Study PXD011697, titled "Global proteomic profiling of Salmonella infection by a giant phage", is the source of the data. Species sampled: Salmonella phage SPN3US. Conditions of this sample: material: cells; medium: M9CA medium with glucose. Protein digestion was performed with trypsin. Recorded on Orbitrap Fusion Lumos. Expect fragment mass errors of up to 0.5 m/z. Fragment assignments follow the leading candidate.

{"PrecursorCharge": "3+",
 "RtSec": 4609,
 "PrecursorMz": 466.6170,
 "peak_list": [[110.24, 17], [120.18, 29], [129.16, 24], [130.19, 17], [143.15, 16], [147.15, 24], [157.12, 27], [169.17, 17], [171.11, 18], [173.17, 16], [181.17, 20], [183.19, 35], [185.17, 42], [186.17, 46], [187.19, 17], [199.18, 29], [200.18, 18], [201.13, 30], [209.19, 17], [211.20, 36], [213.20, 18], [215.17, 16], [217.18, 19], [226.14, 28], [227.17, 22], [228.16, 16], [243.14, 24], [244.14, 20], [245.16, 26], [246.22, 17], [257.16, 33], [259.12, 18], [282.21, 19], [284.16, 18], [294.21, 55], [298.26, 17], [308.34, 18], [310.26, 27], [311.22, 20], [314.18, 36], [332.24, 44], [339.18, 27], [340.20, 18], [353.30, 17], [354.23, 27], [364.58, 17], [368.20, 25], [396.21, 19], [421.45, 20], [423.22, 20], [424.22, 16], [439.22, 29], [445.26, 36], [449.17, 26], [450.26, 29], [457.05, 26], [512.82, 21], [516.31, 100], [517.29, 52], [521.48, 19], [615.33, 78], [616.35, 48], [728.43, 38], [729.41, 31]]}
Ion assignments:
147.15 → y1
308.34 → y5++
314.18 → y2-H2O
332.24 → y2
421.45 → y7++
445.26 → y3
457.05 → y8++
516.31 → y4
521.48 → y9++
615.33 → y5
728.43 → y6
Ranked matches: {"ENLEALLVALK(cam)K": "medium, 80%", "ENLEALLVALKK(cam)": "very low, 5%"}
Localization is not certain.